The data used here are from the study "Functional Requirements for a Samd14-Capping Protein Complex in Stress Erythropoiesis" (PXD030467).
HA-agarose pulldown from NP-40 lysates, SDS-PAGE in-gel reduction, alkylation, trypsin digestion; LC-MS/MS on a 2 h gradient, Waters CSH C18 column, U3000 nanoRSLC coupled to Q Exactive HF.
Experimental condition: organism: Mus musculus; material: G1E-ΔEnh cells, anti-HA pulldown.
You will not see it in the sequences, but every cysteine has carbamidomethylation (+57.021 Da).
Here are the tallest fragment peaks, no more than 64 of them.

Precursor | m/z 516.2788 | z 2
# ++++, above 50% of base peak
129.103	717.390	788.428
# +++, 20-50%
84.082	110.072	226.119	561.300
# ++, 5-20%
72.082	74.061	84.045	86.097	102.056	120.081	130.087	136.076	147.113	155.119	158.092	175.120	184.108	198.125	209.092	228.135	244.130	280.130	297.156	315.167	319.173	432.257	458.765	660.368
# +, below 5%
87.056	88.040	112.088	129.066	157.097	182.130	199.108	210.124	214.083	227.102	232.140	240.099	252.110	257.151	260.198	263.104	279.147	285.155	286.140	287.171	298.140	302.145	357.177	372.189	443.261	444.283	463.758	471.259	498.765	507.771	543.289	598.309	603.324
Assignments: none
Possible peptides: no reliable match